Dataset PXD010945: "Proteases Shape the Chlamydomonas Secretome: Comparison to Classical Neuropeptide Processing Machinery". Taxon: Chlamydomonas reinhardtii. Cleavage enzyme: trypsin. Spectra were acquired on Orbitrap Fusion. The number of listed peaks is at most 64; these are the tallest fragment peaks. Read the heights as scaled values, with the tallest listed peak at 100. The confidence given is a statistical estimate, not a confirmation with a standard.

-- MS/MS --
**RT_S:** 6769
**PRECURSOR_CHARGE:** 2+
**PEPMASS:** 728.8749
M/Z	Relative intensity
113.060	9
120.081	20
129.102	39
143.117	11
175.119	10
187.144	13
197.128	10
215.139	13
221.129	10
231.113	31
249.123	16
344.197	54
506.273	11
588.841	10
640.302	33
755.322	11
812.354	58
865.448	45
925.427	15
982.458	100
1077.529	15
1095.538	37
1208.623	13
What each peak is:
175.119 y1 +R
640.302 y5
755.322 y6 +D
812.354 y7 +G
925.427 y8 +L
982.458 y9 +G
1095.538 y10 +L
1208.623 y11 +L
249.123 b2 +FT
1077.529 y10-18
231.113 b2-18
344.197 b3-18
221.129 a2
187.144 internal TL-28
197.128 internal TL-18
215.139 internal TL
120.081 imm. F
Proposed peptide: FTLLGLGDSNYTR
Confidence: almost certain
Also possible: n/a
Mods: none; Chemical formula: C65H101N17O21; Calculated monoisotopic mass: 1455.7358 Da; Bonds covered: 8 of 12; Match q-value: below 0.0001; Protein: Methionine synthase reductase (CHLRE_16g683550v5, A0A2K3CUX5); Observed mass: 1455.735 Da